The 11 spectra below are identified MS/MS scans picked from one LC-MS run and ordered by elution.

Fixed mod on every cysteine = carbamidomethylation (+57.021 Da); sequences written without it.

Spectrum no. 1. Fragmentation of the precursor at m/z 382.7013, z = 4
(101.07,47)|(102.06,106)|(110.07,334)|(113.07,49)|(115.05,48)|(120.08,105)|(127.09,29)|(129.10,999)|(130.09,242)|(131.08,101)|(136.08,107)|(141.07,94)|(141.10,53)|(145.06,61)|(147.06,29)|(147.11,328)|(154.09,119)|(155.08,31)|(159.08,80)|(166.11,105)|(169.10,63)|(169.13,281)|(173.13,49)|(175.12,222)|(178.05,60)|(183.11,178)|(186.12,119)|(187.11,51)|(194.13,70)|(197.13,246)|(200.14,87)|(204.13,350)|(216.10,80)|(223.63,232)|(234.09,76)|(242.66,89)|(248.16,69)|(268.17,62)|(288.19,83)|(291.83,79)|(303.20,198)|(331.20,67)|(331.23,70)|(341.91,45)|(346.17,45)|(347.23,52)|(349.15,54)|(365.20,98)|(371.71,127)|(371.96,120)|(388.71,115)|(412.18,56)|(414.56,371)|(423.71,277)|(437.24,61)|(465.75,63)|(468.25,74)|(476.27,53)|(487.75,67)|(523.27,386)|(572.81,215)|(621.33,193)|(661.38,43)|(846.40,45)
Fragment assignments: y1 (175.12), y2²⁺ (166.11), y3²⁺ (223.63), y7 (846.40), y7²⁺ (423.71), y8²⁺ (487.75), y9²⁺ (523.27), y10²⁺ (572.81), y11²⁺ (621.33), y11³⁺ (414.56), b2 (159.08), b3 (216.10), b2-H2O (141.07), a2 (131.08), internal-APV (268.17)
Ranked matches:
  TGGAPVAKPTSDDRR: 0.99
Error: -2.6 ppm
Share of listed intensity explained: 30%
Residues whose order the peaks leave open: T1-G2, P9-D12

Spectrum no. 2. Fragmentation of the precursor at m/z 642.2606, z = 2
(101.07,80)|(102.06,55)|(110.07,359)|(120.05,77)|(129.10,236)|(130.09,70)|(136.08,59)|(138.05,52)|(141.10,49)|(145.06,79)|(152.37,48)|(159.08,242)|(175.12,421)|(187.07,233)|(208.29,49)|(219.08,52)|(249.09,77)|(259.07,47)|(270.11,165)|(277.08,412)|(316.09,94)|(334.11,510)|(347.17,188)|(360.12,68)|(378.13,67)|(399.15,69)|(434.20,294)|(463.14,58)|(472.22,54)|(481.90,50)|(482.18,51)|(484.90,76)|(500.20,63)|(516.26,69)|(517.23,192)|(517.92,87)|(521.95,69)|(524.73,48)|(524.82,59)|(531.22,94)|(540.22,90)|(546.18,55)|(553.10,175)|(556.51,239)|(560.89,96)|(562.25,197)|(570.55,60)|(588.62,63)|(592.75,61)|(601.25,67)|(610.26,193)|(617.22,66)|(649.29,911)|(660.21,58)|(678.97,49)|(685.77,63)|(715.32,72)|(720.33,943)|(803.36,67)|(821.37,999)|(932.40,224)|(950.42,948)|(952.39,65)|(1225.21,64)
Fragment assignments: y1 (175.12), y3 (347.17), y4 (434.20), y5 (562.25), y6 (649.29), y7 (720.33), y8 (821.37), y9 (950.42), b2 (187.07), b3 (334.11), b4 (463.14), y8-H2O (803.36), y9-H2O (932.40), y10-H2O²⁺ (540.22), b3-CH4SO (270.11), b3-H2O (316.09), b4-CH4SO (399.15), b5-H2O (546.18), b6-H2O (617.22), a2 (159.08), precursor-CH4SO²⁺ (610.26), internal-SG (145.06), internal-AM(+15.99) (219.08), internal-M(+15.99)E-CO (249.09), internal-M(+15.99)E-H2O (259.07), internal-M(+15.99)E (277.08), internal-M(+15.99)ET-H2O (360.12), internal-M(+15.99)ET (378.13), imm(Q) (101.07), imm(E) (102.06)
Ranked matches:
  DAM(+15.99)ETASQSGDR: 0.99
Error: -2.3 ppm
Share of listed intensity explained: 72%
Residues whose order the peaks leave open: D1-A2, G10-D11

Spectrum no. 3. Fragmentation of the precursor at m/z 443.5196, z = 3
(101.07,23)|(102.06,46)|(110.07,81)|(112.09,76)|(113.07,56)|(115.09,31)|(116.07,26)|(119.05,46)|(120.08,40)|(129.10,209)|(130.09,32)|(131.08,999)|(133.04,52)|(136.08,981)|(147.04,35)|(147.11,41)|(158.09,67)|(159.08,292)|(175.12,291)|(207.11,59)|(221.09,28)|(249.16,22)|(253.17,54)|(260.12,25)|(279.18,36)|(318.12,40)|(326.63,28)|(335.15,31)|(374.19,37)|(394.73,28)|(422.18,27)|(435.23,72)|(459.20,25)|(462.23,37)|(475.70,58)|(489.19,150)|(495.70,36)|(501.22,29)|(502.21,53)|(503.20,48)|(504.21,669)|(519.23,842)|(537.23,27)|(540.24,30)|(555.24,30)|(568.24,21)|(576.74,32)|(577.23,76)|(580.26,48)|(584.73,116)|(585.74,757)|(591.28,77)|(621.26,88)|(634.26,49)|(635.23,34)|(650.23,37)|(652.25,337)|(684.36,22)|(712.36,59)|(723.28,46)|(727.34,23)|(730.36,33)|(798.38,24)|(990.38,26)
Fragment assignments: y1 (175.12), y2 (335.15), y3 (422.18), y4 (519.23), y4²⁺ (260.12), y5 (634.26), y7²⁺ (475.70), y8²⁺ (504.21), y9²⁺ (585.74), y10²⁺ (621.26), b2 (159.08), y1-NH3 (158.09), y2-NH3 (318.12), y4-H2O (501.22), y4-NH3 (502.21), y8-NH3 (990.38), y8-NH3²⁺ (495.70), y9-H2O²⁺ (576.74), y9-NH3²⁺ (577.23), a2 (131.08), internal-YG (221.09), internal-GCRD (489.19), internal-YGCR (537.23), imm(R-NH3) (112.09), imm(C(cam)) (133.04), imm(Y) (136.08)
Ranked matches:
  SAYGCRDPSCR: 0.99
Error: -2.1 ppm
Share of listed intensity explained: 74%
Residues whose order the peaks leave open: C5-R6

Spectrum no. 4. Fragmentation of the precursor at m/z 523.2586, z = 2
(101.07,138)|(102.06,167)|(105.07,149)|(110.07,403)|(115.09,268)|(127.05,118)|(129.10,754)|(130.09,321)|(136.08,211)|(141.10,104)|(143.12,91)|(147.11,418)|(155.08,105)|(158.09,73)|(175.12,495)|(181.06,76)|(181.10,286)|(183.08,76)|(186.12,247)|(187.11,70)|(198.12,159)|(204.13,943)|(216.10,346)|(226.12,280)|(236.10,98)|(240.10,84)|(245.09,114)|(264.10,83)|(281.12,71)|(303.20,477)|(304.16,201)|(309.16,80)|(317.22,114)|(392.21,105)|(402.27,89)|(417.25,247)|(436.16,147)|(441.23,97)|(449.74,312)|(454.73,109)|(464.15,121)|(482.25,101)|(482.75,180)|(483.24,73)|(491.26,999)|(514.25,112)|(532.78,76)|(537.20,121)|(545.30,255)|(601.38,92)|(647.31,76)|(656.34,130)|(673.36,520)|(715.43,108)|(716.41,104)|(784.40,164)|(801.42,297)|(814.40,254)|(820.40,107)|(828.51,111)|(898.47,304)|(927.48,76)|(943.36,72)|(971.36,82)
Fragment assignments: y1 (175.12), y2 (304.16), y3 (417.25), y4 (545.30), y5 (673.36), y6 (801.42), y7 (898.47), y7²⁺ (449.74), b2 (245.09), y1-NH3 (158.09), y5-NH3 (656.34), y6-NH3 (784.40), y6-H2O²⁺ (392.21), y7-NH3²⁺ (441.23), b2-CH4SO (181.10), b3-CH4SO (309.16), precursor-CH4SO²⁺ (491.26), precursor-H2O²⁺ (514.25), imm(Q) (101.07), imm(E) (102.06)
Ranked matches:
  M(+15.99)PQQQLER: 0.99
Error: +0.4 ppm
Share of listed intensity explained: 38%
Residues whose order the peaks leave open: none

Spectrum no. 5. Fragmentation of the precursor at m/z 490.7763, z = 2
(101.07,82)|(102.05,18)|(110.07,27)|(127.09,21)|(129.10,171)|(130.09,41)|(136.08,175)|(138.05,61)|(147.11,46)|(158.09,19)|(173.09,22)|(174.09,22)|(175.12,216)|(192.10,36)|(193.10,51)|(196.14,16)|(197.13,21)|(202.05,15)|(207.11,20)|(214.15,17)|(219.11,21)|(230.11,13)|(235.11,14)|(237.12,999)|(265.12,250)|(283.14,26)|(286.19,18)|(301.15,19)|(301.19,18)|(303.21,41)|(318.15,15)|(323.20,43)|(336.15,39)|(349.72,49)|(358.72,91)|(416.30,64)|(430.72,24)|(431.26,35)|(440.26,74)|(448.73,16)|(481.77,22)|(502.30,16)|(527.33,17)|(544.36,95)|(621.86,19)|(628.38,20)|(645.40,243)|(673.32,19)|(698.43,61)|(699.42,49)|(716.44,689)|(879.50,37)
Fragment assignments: y1 (175.12), y2 (303.21), y3 (416.30), y4 (544.36), y5 (645.40), y5²⁺ (323.20), y6 (716.44), y6²⁺ (358.72), y7 (879.50), y7²⁺ (440.26), b2 (265.12), b3 (336.15), y1-NH3 (158.09), y2-NH3 (286.19), y4-NH3 (527.33), y5-NH3 (628.38), y6-H2O (698.43), y6-NH3 (699.42), y6-H2O²⁺ (349.72), b3-H2O (318.15), a2 (237.12), precursor-H2O²⁺ (481.77), internal-AT (173.09), internal-YA-CO (207.11), internal-TQ (230.11), internal-YA (235.11), internal-ATQ-H2O (283.14), internal-ATQ (301.15), imm(Q) (101.07), imm(Y) (136.08)
Ranked matches:
  TYATQIKR: 0.90
Error: -7.2 ppm
Share of listed intensity explained: 83%
Residues whose order the peaks leave open: none

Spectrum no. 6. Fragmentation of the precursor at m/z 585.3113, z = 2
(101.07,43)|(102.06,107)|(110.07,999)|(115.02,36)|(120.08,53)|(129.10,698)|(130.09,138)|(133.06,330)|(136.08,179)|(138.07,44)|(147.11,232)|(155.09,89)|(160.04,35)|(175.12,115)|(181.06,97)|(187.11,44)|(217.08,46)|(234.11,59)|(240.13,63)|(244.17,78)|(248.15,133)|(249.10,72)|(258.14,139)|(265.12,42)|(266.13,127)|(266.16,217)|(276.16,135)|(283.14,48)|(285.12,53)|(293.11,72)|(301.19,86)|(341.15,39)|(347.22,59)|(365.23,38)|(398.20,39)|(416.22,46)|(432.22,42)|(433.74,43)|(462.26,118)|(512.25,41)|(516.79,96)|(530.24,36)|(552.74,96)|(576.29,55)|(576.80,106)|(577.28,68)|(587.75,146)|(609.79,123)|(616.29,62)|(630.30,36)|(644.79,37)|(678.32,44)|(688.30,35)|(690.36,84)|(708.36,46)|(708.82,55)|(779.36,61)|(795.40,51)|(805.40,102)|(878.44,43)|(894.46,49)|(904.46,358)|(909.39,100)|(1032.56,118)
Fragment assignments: y1 (147.11), y2 (276.16), y4 (462.26), y5 (577.28), y6 (690.36), y7 (805.40), y8 (904.46), y9 (1032.56), y9²⁺ (516.79), b2 (266.16), b3 (365.23), b6 (708.36), b7 (795.40), b7²⁺ (398.20), b8 (894.46), y1-H2O (129.10), y1-NH3 (130.09), y2-H2O (258.14), b2-H2O (248.15), b3-H2O (347.22), precursor-NH3²⁺ (576.80), internal-SV (187.11), imm(E) (102.06), imm(H) (110.07)
Ranked matches:
  HKVDIDSVEK: 0.99
Error: -0.6 ppm
Share of listed intensity explained: 59%
Residues whose order the peaks leave open: none

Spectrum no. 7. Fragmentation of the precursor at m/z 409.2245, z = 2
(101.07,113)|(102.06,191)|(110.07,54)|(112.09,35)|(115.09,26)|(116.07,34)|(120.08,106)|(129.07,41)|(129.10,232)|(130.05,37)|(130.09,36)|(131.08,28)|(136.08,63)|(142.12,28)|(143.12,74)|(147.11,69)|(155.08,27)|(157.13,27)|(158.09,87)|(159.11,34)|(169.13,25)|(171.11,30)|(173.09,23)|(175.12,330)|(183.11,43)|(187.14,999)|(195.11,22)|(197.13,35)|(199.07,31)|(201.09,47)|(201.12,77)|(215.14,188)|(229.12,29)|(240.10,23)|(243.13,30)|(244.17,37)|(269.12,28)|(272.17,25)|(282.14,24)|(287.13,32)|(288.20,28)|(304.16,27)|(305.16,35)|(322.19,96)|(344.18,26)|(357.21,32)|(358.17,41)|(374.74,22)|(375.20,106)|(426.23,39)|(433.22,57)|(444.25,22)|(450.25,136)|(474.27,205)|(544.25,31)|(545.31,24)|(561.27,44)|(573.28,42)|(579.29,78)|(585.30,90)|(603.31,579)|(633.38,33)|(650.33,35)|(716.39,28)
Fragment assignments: y1 (175.12), y2 (304.16), y3 (375.20), y4 (474.27), y5 (603.31), y6 (716.39), b2 (215.14), b3 (344.18), y1-NH3 (158.09), y2-NH3 (287.13), y3-NH3 (358.17), y5-H2O (585.30), b2-H2O (197.13), a2 (187.14), internal-VA-CO (143.12), internal-VA (171.11), internal-AE-CO (173.09), internal-AE (201.09), internal-EV-CO (201.12), internal-EV (229.12), internal-LE (243.13), imm(E) (102.06), imm(R-NH3) (112.09)
Ranked matches:
  TLEVAER: 0.99
Error: +0.4 ppm
Share of listed intensity explained: 63%
Residues whose order the peaks leave open: none

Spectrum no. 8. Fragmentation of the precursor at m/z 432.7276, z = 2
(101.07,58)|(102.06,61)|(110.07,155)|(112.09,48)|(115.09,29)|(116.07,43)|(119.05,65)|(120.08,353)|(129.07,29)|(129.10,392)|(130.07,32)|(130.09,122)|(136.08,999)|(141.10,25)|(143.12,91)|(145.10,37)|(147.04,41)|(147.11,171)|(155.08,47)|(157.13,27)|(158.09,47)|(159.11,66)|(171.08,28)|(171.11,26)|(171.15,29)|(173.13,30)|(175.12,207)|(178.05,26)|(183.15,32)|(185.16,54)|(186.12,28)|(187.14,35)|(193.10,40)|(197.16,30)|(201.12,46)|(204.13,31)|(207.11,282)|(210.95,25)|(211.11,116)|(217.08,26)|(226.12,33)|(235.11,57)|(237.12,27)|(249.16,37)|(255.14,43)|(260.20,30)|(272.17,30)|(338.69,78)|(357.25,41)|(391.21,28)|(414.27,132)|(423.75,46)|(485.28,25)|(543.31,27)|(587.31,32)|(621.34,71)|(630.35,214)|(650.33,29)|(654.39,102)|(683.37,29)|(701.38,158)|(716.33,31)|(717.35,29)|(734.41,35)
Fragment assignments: y1 (147.11), y2 (260.20), y3 (357.25), y4 (414.27), y5 (543.31), y6 (630.35), y7 (701.38), b2 (235.11), y1-H2O (129.10), y1-NH3 (130.09), y7-H2O (683.37), a2 (207.11), internal-GP (155.08), internal-SE (217.08), imm(E) (102.06), imm(Y) (136.08)
Ranked matches:
  YASEGPLK: 0.99
Error: +2.0 ppm
Share of listed intensity explained: 52%
Residues whose order the peaks leave open: none

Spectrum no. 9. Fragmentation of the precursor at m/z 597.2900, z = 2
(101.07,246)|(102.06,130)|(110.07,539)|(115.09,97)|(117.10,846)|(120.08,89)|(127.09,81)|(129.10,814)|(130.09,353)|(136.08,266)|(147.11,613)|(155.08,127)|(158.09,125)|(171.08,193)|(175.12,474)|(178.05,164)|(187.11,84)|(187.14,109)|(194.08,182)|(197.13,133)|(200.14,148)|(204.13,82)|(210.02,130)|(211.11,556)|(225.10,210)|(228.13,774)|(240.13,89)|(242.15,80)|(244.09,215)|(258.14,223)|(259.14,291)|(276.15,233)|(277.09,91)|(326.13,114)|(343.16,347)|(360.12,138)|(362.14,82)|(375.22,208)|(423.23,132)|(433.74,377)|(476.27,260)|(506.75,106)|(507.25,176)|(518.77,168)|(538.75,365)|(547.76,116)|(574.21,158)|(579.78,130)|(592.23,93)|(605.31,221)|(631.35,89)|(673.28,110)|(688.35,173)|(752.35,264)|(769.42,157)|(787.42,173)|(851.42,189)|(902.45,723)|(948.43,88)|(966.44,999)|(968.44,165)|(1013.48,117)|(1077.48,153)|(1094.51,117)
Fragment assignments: y1 (147.11), y2 (276.15), y3 (375.22), y4 (476.27), y5 (605.31), y6 (752.35), y7 (851.42), y8 (966.44), y9 (1094.51), b2 (228.13), b3 (343.16), y1-H2O (129.10), y1-NH3 (130.09), y2-H2O (258.14), y6-CH4SO (688.35), y7-CH4SO (787.42), y8-CH4SO (902.45), y8-H2O (948.43), y9-NH3 (1077.48), y9-H2O²⁺ (538.75), b2-NH3 (211.11), b3-NH3 (326.13), a2 (200.14), internal-QD (244.09), internal-M(+15.99)E (277.09), internal-DVM(+15.99) (362.14), imm(Q) (101.07), imm(E) (102.06)
Ranked matches:
  VQDVM(+15.99)ETVEK: 0.99
Error: +0.7 ppm
Share of listed intensity explained: 57%
Residues whose order the peaks leave open: none

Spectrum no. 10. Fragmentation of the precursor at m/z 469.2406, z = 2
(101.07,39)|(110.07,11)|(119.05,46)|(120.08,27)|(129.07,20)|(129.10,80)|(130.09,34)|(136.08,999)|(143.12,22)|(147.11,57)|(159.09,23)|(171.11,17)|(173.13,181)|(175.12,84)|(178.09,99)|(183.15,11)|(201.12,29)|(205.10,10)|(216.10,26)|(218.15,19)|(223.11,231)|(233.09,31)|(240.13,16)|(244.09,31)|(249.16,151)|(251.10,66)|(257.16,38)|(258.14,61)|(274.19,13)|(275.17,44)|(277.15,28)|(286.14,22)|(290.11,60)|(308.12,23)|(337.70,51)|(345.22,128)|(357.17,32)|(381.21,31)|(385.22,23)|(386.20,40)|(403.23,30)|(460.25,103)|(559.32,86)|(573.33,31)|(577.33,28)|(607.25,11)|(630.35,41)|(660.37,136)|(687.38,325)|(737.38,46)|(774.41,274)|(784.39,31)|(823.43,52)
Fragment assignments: y1 (175.12), y2 (274.19), y3 (345.22), y4 (460.25), y5 (559.32), y6 (630.35), y7 (687.38), y8 (774.41), b2 (251.10), b3 (308.12), y2-NH3 (257.16), b2-H2O (233.09), b3-H2O (290.11), a2 (223.11), internal-GA-CO (101.07), internal-GA (129.07), internal-AV-CO (143.12), internal-AV (171.11), internal-SGA (216.10), internal-AVD (286.14), internal-AVDA (357.17), imm(Y) (136.08)
Ranked matches:
  YSGAVDAVR: 0.99
Error: +0.2 ppm
Share of listed intensity explained: 65%
Residues whose order the peaks leave open: none

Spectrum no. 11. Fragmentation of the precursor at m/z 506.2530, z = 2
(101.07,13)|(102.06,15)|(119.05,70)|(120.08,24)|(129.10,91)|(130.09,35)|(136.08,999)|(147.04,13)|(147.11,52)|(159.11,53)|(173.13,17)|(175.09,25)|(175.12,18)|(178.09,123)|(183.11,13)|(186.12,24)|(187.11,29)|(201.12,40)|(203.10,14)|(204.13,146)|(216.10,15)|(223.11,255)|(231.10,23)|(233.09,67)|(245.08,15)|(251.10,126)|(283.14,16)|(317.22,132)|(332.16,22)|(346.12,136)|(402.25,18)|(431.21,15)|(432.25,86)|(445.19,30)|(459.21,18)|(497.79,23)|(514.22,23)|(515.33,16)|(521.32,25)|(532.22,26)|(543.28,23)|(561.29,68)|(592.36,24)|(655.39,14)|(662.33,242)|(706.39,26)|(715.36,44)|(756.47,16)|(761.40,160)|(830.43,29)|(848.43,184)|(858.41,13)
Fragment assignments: y1 (147.11), y2 (204.13), y3 (317.22), y4 (432.25), y5 (561.29), y6 (662.33), y7 (761.40), y8 (848.43), b2 (251.10), y1-H2O (129.10), y1-NH3 (130.09), y2-H2O (186.12), y2-NH3 (187.11), y5-H2O (543.28), b2-H2O (233.09), b3-H2O (332.16), a2 (223.11), internal-VT-CO (173.13), internal-VT-H2O (183.11), internal-VT (201.12), internal-TE-CO (203.10), internal-TE (231.10), internal-ED (245.08), internal-TED (346.12), internal-VTED (445.19), internal-TEDL (459.21), imm(E) (102.06), imm(Y) (136.08)
Ranked matches:
  YSVTEDLGK: 0.99
Error: -0.6 ppm
Share of listed intensity explained: 82%
Residues whose order the peaks leave open: none

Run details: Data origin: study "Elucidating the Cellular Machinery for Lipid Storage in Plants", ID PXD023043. In terms of species, the sample is from Nicotiana benthamiana. The sample: material: leaf GFP affinity capture eluate; extract: GFP-Trap pull-down, in-gel trypsin digest. Cleaved with trypsin. MS instrument: Q Exactive.